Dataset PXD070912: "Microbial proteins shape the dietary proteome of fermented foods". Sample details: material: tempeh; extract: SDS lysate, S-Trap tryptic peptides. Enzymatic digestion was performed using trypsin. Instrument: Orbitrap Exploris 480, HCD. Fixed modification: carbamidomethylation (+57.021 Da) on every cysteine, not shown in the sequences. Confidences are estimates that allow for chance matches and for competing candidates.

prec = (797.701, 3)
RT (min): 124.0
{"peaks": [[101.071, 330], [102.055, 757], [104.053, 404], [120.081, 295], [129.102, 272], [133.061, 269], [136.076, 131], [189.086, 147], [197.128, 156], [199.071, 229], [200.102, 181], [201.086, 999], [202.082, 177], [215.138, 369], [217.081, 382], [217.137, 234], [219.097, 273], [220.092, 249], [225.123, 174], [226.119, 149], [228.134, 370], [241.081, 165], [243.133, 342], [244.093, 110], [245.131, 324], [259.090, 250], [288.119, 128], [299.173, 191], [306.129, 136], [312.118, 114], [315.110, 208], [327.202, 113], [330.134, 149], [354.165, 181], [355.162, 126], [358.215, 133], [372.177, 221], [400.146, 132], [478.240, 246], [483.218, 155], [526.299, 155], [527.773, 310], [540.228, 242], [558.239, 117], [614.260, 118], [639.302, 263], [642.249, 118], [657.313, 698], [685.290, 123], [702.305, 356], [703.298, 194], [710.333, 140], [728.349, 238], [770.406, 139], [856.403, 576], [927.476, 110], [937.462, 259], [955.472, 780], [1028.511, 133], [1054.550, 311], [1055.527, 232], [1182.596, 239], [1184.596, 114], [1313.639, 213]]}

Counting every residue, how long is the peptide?
The peptide has 22 residues.

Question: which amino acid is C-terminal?
Alanine (A)

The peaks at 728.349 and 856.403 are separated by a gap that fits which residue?
The gap amounts to 128.054; the matching residue is glutamine (Q) at residue mass 128.059.

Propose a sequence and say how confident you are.
EIEEGVAQVVQMLEEAENSSEA
Confidence in the match: firm

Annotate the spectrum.
y2 219.10, y3 306.13, b2 243.13, b3 372.18, b5 558.24, b6 657.31, b7 728.35, b8 856.40, b9 955.47, b11 1182.60, b12 1313.64, y2-H2O 201.09, y3-H2O 288.12, b2-H2O 225.12, b3-H2O 354.17, b5-H2O 540.23, b6-H2O 639.30, b7-H2O 710.33, b9-H2O 937.46, a1 102.06, a2 215.14, a9 927.48, int(SE-CO) 189.09, int(SE-H2O) 199.07, int(AQ) 200.10, int(NS) 202.08, int(SE) 217.08, int(ML-CO) 217.14, int(QV) 228.13, int(EE-H2O) 241.08, int(EN) 244.09, int(ML) 245.13, int(EE) 259.09, int(VAQ) 299.17, int(QVV) 327.20, immonium Q 101.07, immonium M 104.05